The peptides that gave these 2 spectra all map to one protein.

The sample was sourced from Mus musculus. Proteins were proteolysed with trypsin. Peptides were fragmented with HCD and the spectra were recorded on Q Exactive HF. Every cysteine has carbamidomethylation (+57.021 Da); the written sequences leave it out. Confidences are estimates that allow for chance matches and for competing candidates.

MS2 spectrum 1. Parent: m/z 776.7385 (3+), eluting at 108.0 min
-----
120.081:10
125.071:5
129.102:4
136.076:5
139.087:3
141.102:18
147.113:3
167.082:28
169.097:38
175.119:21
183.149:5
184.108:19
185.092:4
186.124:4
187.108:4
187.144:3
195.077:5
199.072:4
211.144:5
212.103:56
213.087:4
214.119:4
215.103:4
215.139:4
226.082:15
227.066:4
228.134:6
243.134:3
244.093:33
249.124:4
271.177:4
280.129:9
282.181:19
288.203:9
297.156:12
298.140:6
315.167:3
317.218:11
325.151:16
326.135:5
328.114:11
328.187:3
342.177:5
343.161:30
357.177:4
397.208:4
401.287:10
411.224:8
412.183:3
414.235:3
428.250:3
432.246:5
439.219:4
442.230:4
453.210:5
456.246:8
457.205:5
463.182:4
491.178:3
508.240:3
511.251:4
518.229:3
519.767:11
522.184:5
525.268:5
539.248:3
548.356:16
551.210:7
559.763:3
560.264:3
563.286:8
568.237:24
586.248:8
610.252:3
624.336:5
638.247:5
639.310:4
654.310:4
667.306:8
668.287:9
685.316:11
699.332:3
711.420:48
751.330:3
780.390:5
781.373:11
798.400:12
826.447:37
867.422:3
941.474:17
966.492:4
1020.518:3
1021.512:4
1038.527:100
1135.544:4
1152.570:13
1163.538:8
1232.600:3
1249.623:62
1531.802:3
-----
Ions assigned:
175.119	y1 +R
288.203	y2 +L
401.287	y3 +L
548.356	y4 +F
711.420	y5 +Y
826.447	y6 +D
941.474	y7 +D
1038.527	y8 +P
519.767	y8(2+)
1152.570	y9 +N
1249.623	y10 +P
244.093	b2 +EN
343.161	b3 +V
586.248	b5 +QD
685.316	b6 +V
798.400	b7 +L
966.492	b9 +PA
271.177	y2-NH3
1020.518	y8-H2O
511.251	y8-NH3(2+)
1135.544	y9-NH3
1232.600	y10-NH3
226.082	b2-H2O
227.066	b2-NH3
325.151	b3-H2O
326.135	b3-NH3
453.210	b4-H2O
568.237	b5-H2O
667.306	b6-H2O
668.287	b6-NH3
780.390	b7-H2O
781.373	b7-NH3
315.167	a3
141.102	internal PA-CO
169.097	internal PA
183.149	internal LP-CO
184.108	internal PN-CO
185.092	internal PD-CO
186.124	internal NV-CO
187.108	internal DV-CO
211.144	internal LP
212.103	internal PN
213.087	internal PD
214.119	internal NV
215.103	internal DV
228.134	internal VQ
282.181	internal LPA
328.114	internal PDD
328.187	internal DVL
342.177	internal NVQ
442.230	internal VQDV
456.246	internal QDVL
457.205	internal NVQD
491.178	internal PDDY
539.248	internal DYFL
638.247	internal PDDYF
751.330	internal PDDYFL
120.081	immonium F
136.076	immonium Y
1021.512	y8-H2O+i
Hits:
- ENVQDVLPALPNPDDYFLLR | 0.99

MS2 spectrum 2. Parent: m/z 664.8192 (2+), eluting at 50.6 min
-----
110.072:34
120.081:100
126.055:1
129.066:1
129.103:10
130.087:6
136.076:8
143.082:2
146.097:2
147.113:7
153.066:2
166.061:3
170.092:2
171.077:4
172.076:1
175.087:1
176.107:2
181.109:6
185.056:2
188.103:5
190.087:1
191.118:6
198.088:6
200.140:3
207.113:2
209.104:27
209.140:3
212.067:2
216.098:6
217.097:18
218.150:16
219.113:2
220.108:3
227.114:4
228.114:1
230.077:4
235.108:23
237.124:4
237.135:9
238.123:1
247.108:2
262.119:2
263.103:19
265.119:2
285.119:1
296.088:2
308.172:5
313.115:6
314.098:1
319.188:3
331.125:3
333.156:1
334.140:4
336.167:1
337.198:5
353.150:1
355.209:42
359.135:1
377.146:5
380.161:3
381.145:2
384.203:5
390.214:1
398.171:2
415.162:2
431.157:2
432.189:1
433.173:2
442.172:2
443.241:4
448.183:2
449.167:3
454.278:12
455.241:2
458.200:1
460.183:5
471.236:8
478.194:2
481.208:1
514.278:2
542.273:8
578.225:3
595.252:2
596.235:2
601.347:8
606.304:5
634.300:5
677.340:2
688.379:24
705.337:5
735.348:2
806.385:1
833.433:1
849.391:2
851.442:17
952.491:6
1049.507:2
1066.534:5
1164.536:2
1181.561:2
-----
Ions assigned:
147.113	y1 +K
218.150	y2 +A
355.209	y3 +H
454.278	y4 +V
601.347	y5 +F
688.379	y6 +S
851.442	y7 +Y
952.491	y8 +T
1066.534	y9 +N
1181.561	y10 +D
263.103	b2 +FD
377.146	b3 +N
478.194	b4 +T
129.103	y1-H2O
130.087	y1-NH3
200.140	y2-H2O
337.198	y3-H2O
833.433	y7-H2O
1049.507	y9-NH3
1164.536	y10-NH3
359.135	b3-H2O
460.183	b4-H2O
235.108	a2
181.109	internal HA-CO
188.103	internal NT-CO
198.088	internal NT-H2O
209.104	internal HA
209.140	internal VH-CO
216.098	internal NT
230.077	internal DN
237.124	internal TY-CO
237.135	internal VH
247.108	internal TY-H2O
265.119	internal TY
308.172	internal VHA
313.115	internal DNT-H2O
331.125	internal DNT
380.161	internal YSF-H2O
384.203	internal FVH
398.171	internal YSF
455.241	internal FVHA
471.236	internal SFVH
110.072	immonium H
120.081	immonium F
136.076	immonium Y
Hits:
- FDNTYSFVHAK | 0.99

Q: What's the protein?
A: SEC14-like 3 (S. cerevisiae) (Sec14l3, Q5SQ27).

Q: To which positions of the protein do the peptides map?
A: ENVQDVLPALPNPDDYFLLR (21-40), FDNTYSFVHAK (366-376).

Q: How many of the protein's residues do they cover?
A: Together they cover 31 out of 401 residues (8%).